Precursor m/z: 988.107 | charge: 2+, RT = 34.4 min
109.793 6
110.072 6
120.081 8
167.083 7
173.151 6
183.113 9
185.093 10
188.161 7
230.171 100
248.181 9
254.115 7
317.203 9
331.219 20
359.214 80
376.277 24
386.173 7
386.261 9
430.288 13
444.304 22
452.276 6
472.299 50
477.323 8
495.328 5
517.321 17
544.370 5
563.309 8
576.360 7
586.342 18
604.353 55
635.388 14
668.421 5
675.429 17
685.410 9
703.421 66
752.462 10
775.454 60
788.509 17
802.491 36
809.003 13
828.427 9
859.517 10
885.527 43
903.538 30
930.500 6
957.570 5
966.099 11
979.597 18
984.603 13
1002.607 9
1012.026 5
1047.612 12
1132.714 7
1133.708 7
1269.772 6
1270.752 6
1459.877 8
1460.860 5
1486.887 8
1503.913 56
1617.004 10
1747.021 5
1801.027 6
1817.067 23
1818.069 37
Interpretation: (tmt)-EIPVTVYRPTLTK(tmt)
Match confidence: firm, 99%
Modifications: a TMT 6/10/11-plex tag on the N-terminus and a TMT 6/10/11-plex tag on K13; Molecular formula: C86[13C]8H157N19[15N]2O24; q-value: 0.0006; Protein: Isoform 3 of Periostin (POSTN, Q15063-3); Residues whose order the peaks leave open: P3-V4, T5-R8, P9-L11
Marked peaks:
109.793 6 ?
110.072 6 ?
120.081 8 ?
167.083 7 ?
173.151 6 ?
183.113 9 ?
185.093 10 ?
188.161 7 ?
230.171 100 whole tag
248.181 9 ?
254.115 7 ?
317.203 9 ?
331.219 20 a1
359.214 80 b1
376.277 24 y1
386.173 7 ?
386.261 9 ?
430.288 13 ?
444.304 22 a2
452.276 6 ?
472.299 50 b2
477.323 8 y2
495.328 5 ?
517.321 17 ?
544.370 5 ?
563.309 8 ?
576.360 7 ?
586.342 18 ?
604.353 55 ?
635.388 14 ?
668.421 5 b4
675.429 17 ?
685.410 9 ?
703.421 66 ?
752.462 10 y11²⁺
775.454 60 ?
788.509 17 y5
802.491 36 ?
809.003 13 y12²⁺
828.427 9 ?
859.517 10 ?
885.527 43 ?
903.538 30 ?
930.500 6 ?
957.570 5 ?
966.099 11 ?
979.597 18 parent-NH3²⁺
984.603 13 ?
1002.607 9 ?
1012.026 5 ?
1047.612 12 ?
1132.714 7 ?
1133.708 7 ?
1269.772 6 ?
1270.752 6 ?
1459.877 8 ?
1460.860 5 ?
1486.887 8 y11-NH3
1503.913 56 y11
1617.004 10 y12
1747.021 5 ?
1801.027 6 ?
1817.067 23 ?
1818.069 37 ?

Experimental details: Sample organism: Homo sapiens. Proteolysis was carried out with trypsin. Mass spectrometer Q Exactive, fragmentation HCD.